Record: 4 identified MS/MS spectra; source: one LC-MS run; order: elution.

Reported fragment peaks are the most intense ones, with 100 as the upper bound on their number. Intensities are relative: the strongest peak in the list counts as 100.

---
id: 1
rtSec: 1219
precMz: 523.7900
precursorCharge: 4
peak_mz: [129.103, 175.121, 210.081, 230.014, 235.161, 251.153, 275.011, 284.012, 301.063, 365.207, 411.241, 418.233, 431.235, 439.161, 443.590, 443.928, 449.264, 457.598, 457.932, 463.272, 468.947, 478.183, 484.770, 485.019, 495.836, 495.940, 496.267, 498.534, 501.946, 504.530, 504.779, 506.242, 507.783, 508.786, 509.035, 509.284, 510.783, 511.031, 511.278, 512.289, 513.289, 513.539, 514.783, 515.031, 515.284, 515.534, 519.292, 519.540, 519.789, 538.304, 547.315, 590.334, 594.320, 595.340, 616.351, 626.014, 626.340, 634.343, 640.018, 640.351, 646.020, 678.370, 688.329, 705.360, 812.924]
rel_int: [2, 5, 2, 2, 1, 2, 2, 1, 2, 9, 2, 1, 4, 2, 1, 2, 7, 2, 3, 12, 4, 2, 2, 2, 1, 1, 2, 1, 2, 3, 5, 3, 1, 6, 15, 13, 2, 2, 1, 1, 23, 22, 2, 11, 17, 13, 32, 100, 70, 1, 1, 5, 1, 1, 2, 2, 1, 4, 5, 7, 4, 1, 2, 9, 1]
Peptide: RRRPGPSGPGGRRDSSIQR
Confidence in the match: 0.90
Precursor error: +1.8 ppm | Organism: Homo sapiens | Neutral mass: 2091.131 Da
Assignments: 175.121 y1, 235.161 b3++, 411.241 b12+++, 431.235 y7++, 463.272 b13+++, 484.770 y18++++, 485.019 y18++++ isotope, 509.284 y8++, 519.292 precursor-H2O++++, 519.540 precursor-NH3++++, 519.789 precursor-NH3++++ isotope, 538.304 b11++, 590.334 y5, 616.351 b12++, 634.343 y12-H2O++, 640.018 b18+++, 640.351 b18+++ isotope, 646.020 y18+++, 688.329 y6-NH3, 705.360 y6

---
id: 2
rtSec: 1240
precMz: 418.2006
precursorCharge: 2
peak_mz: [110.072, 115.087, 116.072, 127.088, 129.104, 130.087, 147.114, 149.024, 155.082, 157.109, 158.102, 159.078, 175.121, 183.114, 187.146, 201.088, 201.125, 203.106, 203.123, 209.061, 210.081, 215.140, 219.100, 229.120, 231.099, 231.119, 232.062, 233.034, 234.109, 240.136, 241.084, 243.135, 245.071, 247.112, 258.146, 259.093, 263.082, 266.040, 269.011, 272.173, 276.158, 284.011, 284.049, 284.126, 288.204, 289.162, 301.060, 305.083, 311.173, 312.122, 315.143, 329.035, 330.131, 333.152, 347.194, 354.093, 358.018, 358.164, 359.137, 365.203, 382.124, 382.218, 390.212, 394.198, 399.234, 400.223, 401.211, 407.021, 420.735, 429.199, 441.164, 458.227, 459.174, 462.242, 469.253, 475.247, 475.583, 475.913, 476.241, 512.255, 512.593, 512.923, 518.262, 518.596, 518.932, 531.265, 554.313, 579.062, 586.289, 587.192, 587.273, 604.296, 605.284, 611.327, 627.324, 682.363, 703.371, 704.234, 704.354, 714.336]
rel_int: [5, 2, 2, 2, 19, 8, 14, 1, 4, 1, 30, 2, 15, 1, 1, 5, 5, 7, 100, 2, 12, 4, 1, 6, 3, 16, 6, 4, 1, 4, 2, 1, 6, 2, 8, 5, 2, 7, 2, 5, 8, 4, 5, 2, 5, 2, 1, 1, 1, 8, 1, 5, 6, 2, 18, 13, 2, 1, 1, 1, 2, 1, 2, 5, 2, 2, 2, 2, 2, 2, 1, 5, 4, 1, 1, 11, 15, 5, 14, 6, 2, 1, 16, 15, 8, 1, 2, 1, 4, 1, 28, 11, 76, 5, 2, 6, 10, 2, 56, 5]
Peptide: MVQ[+0.9840]EAEK
Confidence in the match: 0.95
Precursor error: +8.8 ppm | Neutral mass: 834.387 Da
Assignments: 129.104 y1-H2O, 130.087 y1-NH3, 147.114 y1, 201.088 internal-EA, 201.125 internal-VQ[+0.9840]-CO, 203.123 a2, 229.120 internal-VQ[+0.9840], 231.099 internal-Q[+0.9840]E-CO, 231.119 b2, 241.084 internal-Q[+0.9840]E-H2O, 258.146 y2-H2O, 259.093 internal-Q[+0.9840]E, 276.158 y2, 312.122 internal-Q[+0.9840]EA-H2O, 330.131 internal-Q[+0.9840]EA, 347.194 y3, 358.164 internal-VQ[+0.9840]E, 429.199 internal-VQ[+0.9840]EA, 458.227 y4-H2O, 459.174 internal-Q[+0.9840]EAE, 476.241 y4, 587.273 y5-H2O, 605.284 y5, 704.354 y6

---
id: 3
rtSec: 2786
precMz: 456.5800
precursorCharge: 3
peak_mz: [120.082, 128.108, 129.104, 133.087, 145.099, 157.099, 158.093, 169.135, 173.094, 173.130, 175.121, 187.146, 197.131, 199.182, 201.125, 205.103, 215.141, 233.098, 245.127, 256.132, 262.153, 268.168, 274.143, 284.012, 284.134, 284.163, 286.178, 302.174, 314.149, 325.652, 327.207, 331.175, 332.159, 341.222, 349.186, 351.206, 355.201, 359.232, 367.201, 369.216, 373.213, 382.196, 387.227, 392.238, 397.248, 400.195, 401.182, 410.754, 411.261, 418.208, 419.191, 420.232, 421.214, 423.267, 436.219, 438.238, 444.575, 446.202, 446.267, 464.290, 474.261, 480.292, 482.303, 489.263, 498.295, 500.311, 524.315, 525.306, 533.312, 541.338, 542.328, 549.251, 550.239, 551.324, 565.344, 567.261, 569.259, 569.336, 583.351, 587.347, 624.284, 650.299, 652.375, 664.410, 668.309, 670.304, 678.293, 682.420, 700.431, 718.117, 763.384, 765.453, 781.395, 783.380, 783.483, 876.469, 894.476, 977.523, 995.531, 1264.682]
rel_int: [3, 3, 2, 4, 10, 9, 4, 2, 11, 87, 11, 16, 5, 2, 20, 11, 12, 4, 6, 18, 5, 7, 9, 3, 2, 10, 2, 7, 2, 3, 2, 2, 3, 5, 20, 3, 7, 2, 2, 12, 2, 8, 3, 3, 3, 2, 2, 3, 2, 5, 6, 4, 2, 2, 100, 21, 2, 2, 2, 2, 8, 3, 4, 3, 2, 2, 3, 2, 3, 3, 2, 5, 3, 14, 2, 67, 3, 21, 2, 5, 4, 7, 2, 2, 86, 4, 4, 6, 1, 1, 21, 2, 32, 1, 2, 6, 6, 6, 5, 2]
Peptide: SLTATILTMSSSR
Confidence in the match: 0.99
Precursor error: +4.1 ppm | Organism: Homo sapiens | Neutral mass: 1366.718 Da
Assignments: 145.099 internal-TA-CO, 158.093 y1-NH3, 173.094 internal-TA, 173.130 a2, 175.121 y1, 187.146 internal-LT-CO, 197.131 internal-LT-H2O, 201.125 b2, 205.103 internal-TM-CO, 215.141 internal-LT, 233.098 internal-TM, 245.127 y2-NH3, 256.132 internal-TAT-H2O, 262.153 y2, 268.168 internal-LTA-H2O, 274.143 internal-TAT, 284.134 y5++, 284.163 b3-H2O, 286.178 internal-LTA, 302.174 b3, 325.652 y6-H2O++, 331.175 y3-H2O, 332.159 y3-NH3, 349.186 y3, 355.201 b4-H2O, 373.213 b4, 382.196 y7-H2O++, 387.227 internal-LTAT, 418.208 y4-H2O, 419.191 y4-NH3, 436.219 y4, 446.267 a5, 474.261 b5, 489.263 y9-H2O++, 549.251 y5-H2O, 550.239 y5-NH3, 567.261 y5, 569.336 b6-H2O, 587.347 b6, 650.299 y6-H2O, 668.309 y6, 682.420 b7-H2O, 700.431 b7, 763.384 y7-H2O, 781.395 y7, 876.469 y8-H2O, 894.476 y8, 977.523 y9-H2O, 995.531 y9

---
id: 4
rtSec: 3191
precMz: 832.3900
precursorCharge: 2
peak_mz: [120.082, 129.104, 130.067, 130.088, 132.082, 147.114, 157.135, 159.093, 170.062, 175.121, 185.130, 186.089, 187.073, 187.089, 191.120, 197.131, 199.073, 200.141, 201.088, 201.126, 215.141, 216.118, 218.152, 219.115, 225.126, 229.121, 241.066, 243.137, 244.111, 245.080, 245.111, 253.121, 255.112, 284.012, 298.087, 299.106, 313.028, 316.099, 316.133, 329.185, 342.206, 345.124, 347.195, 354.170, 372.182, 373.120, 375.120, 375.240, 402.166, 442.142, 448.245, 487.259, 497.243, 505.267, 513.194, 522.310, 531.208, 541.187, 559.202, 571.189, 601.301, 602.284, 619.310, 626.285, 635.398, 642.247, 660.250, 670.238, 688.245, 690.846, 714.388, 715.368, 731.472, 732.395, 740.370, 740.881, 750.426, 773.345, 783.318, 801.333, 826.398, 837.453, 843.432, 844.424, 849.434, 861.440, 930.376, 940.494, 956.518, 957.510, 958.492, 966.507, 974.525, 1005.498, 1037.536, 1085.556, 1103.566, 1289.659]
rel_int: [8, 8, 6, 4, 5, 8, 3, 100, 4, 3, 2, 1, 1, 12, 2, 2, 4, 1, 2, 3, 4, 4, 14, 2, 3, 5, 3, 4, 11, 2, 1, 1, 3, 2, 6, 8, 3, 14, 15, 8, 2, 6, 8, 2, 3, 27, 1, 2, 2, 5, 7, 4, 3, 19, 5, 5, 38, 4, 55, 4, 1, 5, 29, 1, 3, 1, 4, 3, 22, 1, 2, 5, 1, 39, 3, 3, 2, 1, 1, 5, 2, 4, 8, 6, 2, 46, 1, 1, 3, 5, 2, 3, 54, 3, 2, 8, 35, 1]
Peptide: [+42.0106]-MSGGWELELNGTEAK
Confidence in the match: 0.99
Precursor error: +5.7 ppm | Organism: Homo sapiens | Neutral mass: 1662.765 Da
Assignments: 129.104 y1-H2O, 130.088 y1-NH3, 147.114 y1, 159.093 Imm-W, 200.141 y2-H2O, 201.088 internal-EA, 201.126 y2-NH3, 215.141 internal-EL-CO, 218.152 y2, 225.126 internal-EL-H2O, 243.137 internal-EL, 244.111 internal-GW, 316.133 internal-WE, 329.185 y3-H2O, 347.195 y3, 354.170 internal-ELE-H2O, 372.182 internal-ELE, 402.166 internal-NGTE, 448.245 y4, 487.259 y5-H2O, 505.267 y5, 601.301 y6-H2O, 602.284 y6-NH3, 619.310 y6, 714.388 y7-H2O, 715.368 y7-NH3, 732.395 y7, 843.432 y8-H2O, 861.440 y8, 956.518 y9-H2O, 974.525 y9, 1085.556 y10-H2O, 1103.566 y10, 1289.659 y11

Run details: Sample species: Homo sapiens. Protein cleavage by trypsin. Fragmentation technique: HCD.